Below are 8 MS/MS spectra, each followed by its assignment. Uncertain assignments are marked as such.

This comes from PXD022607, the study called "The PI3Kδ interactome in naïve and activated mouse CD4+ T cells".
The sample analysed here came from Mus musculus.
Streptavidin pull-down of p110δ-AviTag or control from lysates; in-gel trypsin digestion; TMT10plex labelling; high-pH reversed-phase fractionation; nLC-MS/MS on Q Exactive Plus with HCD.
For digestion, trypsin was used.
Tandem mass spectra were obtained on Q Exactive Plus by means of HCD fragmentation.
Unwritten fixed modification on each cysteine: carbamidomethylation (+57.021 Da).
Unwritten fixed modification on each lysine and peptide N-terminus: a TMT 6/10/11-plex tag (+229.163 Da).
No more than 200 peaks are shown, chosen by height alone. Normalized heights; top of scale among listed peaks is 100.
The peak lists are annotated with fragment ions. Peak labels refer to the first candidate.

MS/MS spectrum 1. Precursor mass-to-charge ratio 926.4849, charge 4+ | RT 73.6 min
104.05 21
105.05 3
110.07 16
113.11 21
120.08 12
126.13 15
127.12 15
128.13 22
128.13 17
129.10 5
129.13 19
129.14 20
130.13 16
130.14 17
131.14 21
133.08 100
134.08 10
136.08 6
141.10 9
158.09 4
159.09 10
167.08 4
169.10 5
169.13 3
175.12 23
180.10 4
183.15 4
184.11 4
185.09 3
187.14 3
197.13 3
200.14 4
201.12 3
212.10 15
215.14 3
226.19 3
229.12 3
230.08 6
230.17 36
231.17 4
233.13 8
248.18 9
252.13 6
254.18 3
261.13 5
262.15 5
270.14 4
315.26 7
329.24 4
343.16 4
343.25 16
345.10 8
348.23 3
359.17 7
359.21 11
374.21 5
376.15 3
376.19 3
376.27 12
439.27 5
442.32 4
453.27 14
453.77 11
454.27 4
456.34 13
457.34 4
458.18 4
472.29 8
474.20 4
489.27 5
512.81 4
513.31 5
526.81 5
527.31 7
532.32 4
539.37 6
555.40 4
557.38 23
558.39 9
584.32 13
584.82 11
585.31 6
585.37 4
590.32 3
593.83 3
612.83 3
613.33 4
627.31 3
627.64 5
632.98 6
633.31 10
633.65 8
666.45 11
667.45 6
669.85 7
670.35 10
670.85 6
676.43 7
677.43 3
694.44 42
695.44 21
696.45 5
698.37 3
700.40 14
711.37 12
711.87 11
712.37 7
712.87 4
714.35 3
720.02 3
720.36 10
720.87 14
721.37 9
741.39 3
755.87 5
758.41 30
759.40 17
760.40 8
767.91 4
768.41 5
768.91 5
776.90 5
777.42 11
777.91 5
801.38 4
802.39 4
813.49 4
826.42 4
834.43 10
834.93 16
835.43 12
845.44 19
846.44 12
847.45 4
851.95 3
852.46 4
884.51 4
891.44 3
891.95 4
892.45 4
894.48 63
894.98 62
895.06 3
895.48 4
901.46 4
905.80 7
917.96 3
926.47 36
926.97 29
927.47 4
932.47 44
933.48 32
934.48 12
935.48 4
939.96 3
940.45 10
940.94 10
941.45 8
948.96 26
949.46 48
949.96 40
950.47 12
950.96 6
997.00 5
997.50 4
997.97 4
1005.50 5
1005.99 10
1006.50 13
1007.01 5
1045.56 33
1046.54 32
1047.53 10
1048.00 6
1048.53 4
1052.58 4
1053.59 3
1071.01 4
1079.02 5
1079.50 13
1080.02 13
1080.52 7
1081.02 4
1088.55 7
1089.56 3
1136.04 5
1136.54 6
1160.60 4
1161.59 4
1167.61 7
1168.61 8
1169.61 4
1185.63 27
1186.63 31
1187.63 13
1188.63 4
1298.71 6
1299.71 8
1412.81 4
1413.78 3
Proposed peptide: no confident match
Precursor neutral mass: 3701.910 Da

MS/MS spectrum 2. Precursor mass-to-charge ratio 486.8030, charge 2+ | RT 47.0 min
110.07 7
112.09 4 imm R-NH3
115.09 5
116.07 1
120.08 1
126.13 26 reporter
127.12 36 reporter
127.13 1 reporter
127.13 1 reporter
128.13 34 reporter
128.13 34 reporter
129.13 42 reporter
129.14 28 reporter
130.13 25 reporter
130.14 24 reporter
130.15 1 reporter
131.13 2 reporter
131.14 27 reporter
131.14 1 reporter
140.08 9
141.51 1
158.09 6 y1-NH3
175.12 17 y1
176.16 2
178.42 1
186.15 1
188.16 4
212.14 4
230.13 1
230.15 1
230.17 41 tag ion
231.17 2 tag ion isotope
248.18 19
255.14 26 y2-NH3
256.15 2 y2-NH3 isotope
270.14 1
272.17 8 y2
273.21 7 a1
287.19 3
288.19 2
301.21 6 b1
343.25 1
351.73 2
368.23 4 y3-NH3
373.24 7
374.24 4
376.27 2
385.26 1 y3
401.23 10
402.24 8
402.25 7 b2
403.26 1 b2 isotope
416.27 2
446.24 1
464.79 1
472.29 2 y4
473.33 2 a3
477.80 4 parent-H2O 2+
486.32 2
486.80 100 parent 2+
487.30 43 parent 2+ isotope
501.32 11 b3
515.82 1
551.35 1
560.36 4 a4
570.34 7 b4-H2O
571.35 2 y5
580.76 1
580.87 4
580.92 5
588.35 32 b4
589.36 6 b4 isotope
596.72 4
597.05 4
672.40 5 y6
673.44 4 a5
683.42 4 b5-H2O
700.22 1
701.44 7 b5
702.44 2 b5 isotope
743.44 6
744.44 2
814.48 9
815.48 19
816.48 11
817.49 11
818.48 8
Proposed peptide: ATVSLPR
Confidence in the match: long shot
Close rivals: ATSVLPR - long shot
Precursor neutral mass: 971.591 Da

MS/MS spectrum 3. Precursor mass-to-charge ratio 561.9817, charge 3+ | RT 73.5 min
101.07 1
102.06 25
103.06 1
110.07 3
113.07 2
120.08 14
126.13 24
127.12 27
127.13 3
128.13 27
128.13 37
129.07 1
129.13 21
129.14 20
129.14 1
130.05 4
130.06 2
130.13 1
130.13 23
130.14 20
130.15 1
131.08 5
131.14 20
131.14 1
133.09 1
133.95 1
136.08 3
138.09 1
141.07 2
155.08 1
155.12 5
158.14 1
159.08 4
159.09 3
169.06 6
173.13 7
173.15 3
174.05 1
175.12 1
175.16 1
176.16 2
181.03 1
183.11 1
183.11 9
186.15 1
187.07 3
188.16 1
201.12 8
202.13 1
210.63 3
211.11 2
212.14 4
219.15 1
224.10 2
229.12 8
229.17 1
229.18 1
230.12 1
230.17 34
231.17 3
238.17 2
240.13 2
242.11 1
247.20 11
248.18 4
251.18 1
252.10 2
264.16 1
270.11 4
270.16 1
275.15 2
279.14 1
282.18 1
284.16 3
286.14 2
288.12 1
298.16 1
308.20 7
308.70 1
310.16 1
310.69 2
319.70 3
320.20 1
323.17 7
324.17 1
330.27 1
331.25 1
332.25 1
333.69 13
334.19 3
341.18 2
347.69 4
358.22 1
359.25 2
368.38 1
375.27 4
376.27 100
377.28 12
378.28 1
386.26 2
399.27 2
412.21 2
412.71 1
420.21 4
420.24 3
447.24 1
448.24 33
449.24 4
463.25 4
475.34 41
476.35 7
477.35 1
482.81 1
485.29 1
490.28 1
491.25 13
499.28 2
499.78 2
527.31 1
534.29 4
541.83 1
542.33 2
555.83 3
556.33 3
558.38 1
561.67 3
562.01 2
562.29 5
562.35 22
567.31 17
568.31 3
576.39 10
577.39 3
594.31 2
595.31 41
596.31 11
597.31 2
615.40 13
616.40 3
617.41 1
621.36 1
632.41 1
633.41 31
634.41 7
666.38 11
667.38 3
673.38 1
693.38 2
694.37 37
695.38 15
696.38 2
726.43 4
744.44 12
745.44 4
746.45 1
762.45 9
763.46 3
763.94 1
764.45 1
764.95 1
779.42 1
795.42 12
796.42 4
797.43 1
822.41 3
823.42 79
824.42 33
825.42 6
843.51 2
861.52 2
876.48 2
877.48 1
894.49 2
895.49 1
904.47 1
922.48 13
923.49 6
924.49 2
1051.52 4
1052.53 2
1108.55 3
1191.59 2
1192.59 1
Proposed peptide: unassigned
Precursor neutral mass: 1682.923 Da

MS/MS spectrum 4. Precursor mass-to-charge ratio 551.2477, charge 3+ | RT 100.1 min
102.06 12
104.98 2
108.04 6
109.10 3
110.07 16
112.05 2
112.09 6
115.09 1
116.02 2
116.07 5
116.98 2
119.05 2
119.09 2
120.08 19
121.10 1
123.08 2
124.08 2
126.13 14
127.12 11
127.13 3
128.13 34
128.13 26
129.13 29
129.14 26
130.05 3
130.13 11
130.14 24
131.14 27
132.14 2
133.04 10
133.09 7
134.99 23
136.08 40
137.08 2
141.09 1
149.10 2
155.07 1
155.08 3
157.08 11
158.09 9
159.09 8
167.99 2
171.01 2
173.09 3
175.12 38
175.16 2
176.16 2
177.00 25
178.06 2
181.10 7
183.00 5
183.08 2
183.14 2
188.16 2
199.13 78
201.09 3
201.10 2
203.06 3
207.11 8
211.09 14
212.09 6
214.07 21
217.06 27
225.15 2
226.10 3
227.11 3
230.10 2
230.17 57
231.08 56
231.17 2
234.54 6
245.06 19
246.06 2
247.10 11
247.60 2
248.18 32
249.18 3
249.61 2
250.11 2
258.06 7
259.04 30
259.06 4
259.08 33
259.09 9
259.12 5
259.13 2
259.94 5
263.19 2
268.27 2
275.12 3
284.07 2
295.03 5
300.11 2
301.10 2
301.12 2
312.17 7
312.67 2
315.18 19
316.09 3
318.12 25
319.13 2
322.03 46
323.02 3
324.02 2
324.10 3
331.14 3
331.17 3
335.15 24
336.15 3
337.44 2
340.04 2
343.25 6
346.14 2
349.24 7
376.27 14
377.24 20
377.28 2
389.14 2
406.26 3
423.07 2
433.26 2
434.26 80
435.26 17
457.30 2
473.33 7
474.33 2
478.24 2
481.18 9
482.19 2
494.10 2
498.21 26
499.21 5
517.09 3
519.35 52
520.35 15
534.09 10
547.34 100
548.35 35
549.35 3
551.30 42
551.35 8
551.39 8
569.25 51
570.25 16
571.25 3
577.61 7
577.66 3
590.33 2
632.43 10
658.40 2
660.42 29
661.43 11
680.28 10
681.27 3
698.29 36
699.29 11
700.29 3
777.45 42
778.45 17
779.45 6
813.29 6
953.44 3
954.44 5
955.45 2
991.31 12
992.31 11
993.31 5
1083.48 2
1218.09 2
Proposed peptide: unknown
Precursor neutral mass: 1650.721 Da

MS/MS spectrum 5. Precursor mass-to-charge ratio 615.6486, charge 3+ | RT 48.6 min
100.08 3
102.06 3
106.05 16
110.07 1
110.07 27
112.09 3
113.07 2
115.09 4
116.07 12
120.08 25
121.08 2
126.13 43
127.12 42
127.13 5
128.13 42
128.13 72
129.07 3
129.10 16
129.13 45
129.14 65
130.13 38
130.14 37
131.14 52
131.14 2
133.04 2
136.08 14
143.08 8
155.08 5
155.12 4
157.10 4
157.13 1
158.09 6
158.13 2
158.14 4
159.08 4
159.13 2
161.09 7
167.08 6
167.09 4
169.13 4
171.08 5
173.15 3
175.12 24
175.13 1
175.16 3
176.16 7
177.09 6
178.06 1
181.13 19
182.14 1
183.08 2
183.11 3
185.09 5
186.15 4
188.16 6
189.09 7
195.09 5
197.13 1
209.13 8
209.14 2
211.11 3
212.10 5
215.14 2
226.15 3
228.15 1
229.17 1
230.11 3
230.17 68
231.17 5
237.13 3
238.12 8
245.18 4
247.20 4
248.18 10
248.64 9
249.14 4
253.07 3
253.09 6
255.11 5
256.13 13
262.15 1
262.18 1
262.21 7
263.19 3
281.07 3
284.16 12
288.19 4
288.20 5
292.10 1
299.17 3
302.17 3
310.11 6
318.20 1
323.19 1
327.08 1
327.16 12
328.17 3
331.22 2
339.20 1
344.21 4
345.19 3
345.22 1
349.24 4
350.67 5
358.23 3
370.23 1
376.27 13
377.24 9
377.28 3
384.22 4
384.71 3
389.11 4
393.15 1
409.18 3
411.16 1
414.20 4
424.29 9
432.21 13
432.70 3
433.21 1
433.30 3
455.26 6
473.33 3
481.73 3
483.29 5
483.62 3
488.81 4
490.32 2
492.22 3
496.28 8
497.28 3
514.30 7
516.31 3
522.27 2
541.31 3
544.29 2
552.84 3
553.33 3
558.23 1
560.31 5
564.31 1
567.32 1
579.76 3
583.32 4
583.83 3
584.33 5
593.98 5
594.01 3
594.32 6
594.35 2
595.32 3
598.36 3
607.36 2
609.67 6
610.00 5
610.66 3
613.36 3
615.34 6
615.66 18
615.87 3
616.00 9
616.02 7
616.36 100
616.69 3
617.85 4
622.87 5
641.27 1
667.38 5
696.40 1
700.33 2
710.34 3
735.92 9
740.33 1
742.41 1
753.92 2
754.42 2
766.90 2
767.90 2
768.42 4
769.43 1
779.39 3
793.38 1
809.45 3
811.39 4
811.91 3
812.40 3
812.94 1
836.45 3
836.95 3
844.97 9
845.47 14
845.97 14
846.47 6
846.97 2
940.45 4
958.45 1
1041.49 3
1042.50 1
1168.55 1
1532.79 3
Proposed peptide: unidentified
Precursor neutral mass: 1843.924 Da

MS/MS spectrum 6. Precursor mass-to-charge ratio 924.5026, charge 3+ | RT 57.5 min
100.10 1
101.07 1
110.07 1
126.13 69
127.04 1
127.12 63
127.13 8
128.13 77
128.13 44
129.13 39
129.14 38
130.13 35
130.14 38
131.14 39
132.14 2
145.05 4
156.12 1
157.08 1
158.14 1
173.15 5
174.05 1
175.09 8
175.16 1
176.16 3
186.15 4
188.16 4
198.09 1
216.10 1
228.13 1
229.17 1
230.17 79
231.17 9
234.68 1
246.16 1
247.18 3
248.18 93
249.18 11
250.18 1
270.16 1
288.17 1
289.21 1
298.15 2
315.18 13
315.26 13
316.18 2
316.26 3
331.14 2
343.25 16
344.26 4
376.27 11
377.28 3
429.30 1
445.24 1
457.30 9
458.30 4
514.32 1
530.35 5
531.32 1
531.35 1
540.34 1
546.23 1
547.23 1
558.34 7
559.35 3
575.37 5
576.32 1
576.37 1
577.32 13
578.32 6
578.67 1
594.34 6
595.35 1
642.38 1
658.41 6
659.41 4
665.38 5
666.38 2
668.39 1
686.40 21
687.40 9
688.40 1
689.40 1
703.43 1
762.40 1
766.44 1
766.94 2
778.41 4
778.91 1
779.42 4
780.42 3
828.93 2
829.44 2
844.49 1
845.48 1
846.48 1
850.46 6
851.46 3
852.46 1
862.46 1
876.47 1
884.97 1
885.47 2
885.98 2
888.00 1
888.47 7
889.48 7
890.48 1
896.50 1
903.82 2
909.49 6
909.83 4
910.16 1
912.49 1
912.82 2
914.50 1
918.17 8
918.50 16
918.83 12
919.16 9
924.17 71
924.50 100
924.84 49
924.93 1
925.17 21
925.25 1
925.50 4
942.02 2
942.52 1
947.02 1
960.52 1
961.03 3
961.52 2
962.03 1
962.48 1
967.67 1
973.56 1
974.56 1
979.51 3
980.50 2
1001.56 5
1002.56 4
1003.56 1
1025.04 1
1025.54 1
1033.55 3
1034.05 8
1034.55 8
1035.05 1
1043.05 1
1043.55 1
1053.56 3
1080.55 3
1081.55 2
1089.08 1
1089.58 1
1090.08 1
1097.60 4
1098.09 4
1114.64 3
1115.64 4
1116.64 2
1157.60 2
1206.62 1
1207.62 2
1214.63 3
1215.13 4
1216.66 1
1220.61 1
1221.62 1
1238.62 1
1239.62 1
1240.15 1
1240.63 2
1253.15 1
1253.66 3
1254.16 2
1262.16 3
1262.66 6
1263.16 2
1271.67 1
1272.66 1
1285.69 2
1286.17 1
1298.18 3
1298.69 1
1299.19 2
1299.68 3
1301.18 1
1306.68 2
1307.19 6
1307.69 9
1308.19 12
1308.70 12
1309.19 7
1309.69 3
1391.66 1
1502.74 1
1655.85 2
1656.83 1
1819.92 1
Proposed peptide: not identified
Precursor neutral mass: 2770.486 Da

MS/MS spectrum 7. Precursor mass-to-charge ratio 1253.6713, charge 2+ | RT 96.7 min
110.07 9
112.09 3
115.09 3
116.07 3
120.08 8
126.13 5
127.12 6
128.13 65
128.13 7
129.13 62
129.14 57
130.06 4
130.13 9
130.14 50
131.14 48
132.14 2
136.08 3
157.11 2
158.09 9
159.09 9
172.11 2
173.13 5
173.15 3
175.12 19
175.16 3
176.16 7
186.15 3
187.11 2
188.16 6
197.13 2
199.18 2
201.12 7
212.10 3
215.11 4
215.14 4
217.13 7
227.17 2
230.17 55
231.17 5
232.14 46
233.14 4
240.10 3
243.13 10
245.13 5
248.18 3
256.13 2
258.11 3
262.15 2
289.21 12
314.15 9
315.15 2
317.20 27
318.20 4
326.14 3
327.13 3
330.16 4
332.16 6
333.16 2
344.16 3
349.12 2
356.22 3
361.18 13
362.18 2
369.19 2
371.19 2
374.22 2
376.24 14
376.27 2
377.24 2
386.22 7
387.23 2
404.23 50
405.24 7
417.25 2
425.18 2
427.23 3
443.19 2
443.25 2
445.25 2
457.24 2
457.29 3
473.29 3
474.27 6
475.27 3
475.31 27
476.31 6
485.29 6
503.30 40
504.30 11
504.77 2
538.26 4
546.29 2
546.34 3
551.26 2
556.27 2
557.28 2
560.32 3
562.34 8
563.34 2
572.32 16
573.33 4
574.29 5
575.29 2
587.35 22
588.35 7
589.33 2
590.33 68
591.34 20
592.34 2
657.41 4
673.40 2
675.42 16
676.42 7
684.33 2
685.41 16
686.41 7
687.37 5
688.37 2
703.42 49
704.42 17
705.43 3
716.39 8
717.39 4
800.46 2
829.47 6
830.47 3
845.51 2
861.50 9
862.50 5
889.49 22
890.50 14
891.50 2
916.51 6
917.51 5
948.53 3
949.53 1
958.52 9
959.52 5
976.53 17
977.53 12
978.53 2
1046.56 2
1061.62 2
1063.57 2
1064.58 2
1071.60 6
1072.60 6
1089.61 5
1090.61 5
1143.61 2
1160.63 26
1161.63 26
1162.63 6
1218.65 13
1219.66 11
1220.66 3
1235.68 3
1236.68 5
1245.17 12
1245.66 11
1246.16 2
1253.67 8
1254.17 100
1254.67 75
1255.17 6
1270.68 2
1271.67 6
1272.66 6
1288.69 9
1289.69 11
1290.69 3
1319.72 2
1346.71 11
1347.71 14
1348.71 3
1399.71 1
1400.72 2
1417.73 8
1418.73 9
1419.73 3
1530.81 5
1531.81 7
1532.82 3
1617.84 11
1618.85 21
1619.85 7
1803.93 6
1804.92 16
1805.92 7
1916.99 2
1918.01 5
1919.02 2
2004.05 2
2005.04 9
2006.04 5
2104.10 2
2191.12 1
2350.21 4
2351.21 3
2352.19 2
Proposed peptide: no peptide assigned
Precursor neutral mass: 2505.328 Da

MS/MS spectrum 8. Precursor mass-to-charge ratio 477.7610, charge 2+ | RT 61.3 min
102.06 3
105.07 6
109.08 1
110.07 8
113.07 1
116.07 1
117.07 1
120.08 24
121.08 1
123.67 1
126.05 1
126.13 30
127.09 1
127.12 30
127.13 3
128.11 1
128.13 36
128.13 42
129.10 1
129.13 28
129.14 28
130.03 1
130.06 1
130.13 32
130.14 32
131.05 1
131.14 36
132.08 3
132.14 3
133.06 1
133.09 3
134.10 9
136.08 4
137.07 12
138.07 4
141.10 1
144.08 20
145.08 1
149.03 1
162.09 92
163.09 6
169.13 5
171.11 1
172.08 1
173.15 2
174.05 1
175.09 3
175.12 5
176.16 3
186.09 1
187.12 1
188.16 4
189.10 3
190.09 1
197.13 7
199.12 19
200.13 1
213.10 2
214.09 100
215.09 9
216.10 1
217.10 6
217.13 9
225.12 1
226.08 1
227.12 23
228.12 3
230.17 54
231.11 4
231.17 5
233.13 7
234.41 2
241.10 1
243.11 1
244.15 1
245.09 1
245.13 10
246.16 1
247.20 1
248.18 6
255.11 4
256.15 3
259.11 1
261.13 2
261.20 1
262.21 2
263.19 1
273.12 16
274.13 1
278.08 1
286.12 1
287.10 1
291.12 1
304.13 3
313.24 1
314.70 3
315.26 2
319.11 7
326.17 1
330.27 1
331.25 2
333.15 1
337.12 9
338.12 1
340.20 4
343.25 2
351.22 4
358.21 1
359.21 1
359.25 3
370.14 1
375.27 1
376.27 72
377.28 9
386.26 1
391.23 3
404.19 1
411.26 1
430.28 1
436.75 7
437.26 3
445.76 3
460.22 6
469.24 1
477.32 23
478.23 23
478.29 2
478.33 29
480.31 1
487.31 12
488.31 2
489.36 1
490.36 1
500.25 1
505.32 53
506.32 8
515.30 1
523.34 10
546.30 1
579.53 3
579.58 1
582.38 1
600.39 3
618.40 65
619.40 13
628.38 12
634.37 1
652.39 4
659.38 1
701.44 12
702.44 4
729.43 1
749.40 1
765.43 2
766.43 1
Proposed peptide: not identified
Precursor neutral mass: 953.507 Da